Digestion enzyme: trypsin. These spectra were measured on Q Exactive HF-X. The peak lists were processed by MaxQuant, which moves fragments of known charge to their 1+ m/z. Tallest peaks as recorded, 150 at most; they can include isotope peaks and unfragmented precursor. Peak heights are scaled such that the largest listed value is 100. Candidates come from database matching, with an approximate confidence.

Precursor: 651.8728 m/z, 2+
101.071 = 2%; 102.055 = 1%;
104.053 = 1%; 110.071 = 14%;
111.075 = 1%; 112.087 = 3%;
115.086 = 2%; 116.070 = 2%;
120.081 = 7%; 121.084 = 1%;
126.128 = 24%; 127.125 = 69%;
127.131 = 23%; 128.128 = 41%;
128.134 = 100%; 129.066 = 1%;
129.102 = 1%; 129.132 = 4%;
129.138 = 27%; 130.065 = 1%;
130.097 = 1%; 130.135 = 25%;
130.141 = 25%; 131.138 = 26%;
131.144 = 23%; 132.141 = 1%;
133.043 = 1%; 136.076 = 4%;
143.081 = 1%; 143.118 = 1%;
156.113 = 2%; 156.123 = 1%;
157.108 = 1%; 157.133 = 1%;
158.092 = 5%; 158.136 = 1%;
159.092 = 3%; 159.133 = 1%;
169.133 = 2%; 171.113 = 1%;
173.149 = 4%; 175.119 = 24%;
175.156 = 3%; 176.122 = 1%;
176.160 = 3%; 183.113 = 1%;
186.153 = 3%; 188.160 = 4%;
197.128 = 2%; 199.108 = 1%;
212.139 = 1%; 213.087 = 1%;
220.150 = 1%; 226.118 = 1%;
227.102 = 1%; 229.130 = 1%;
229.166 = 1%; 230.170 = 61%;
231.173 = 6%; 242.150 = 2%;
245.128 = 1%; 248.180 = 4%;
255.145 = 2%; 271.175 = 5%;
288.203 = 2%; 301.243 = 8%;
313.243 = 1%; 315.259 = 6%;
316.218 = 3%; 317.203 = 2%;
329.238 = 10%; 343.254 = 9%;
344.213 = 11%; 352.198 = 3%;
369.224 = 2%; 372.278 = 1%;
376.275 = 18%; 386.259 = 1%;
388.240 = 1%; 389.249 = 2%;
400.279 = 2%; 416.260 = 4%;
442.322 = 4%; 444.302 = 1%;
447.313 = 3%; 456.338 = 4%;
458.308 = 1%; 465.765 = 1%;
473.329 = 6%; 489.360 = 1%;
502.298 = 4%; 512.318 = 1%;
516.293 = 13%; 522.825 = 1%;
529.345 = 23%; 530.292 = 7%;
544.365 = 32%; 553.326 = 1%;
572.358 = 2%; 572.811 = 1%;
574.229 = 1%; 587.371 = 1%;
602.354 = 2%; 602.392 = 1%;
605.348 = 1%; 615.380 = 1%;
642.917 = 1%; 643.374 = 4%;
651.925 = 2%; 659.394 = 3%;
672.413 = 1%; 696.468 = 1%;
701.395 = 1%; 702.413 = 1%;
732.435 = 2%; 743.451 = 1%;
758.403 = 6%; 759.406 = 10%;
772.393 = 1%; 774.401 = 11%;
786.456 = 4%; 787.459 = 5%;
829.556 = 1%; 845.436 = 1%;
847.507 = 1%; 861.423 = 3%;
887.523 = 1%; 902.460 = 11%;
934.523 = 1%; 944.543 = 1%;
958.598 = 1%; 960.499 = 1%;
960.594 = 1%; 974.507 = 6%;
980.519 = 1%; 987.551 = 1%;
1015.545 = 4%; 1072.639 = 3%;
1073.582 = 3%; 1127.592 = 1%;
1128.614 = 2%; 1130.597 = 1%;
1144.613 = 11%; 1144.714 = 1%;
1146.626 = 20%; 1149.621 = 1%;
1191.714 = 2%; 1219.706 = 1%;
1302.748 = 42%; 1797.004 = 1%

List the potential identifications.
1. (+229.16)-VLC(+57.02)GDAGLLR [0.99]

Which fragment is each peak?
- imm. R-NH3, 112.087
- tag reporter, 126.128
- tag reporter, 127.125
- tag reporter, 127.131
- tag reporter, 128.128
- tag reporter, 128.134
- tag reporter, 129.132
- tag reporter, 129.138
- tag reporter, 130.135
- tag reporter, 130.141
- tag reporter, 131.138
- tag reporter, 131.144
- tag reporter M+1, 132.141
- imm. C(cam), 133.043
- y(1)-H2O, 157.108
- y(1)-NH3, 158.092
- y(1), 175.119
- y(1) M+1, 176.122
- tag ion, 230.170
- tag ion M+1, 231.173
- internal AGL, 242.150
- y(2)-NH3, 271.175
- y(2), 288.203
- a(1), 301.243
- b(1), 329.238
- b(2), 442.322
- y(4), 458.308
- y(5)-NH3, 512.318
- y(5), 529.345
- b(3), 602.354
- y(7), 701.395
- b(5), 774.401
- b(6), 845.436
- y(8), 861.423
- b(7), 902.460
- y(9), 974.507
- a(8), 987.551
- b(8), 1015.545